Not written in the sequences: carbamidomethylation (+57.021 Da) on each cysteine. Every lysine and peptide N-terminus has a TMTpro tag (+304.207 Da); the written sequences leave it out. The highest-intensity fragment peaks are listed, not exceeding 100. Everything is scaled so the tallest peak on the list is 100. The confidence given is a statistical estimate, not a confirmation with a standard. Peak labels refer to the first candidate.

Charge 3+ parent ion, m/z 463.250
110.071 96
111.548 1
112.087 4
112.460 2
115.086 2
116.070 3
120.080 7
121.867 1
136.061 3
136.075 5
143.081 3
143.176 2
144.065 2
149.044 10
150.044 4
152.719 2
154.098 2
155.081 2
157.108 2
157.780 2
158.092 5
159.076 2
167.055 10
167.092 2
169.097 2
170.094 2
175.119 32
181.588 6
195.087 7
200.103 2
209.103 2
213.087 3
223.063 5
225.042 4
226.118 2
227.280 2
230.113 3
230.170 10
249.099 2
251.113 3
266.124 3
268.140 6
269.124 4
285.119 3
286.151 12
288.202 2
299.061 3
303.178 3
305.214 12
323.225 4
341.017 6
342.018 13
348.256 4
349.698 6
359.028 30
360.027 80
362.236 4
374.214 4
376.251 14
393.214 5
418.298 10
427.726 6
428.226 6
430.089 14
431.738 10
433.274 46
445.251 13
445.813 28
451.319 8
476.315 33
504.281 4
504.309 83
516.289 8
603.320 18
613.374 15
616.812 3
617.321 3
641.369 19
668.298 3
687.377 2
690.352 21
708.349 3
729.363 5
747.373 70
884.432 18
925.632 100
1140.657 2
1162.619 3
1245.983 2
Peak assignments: 175.119 = y1 +R; 303.178 = y2 +Q; 374.214 = y3 +A; 445.251 = y4 +A; 516.289 = y5 +A; 603.320 = y6 +S; 690.352 = y7 +S; 747.373 = y8 +G; 884.432 = y9 +H; 376.251 = b1 +A; 433.274 = b2 +G; 504.309 = b3 +A; 641.369 = b4 +H; 349.698 = b5++ +G; 393.214 = b6++ +S; 157.108 = y1-H2O; 158.092 = y1-NH3; 286.151 = y2-NH3; 428.226 = y4-NH3; 729.363 = y8-H2O; 427.726 = b7-H2O++; 348.256 = a1; 476.315 = a3; 613.374 = a4; 115.086 = internal AA-CO; 143.081 = internal AA; 159.076 = internal SA; 167.092 = internal HG-CO; 195.087 = internal HG; 200.103 = internal AQ; 209.103 = internal AH; 230.113 = internal SAA; 266.124 = internal GAH; 110.071 = immonium H; 112.087 = immonium R-NH3; 305.214 = tag ion
What it could be:
1. AGAHGSSAAAQR, almost certain, 99%
Formula: C50[13C]7H95N19[15N]2O19; Monoisotopic mass: 1386.7289 Da; From protein: Formylglycine-generating enzyme (Sumf1, Q8R0F3); Residues: 56-67; Organism: Mus musculus; Observed mass: 1386.728 Da; Order taken from the database: none

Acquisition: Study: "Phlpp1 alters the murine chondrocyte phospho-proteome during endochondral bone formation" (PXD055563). Biological source: Mus musculus. Recorded for this sample: material: chondrocytes; extract: total protein (unenriched); fraction: 06. Digestion: trypsin. The measurements were made on Orbitrap Fusion Lumos.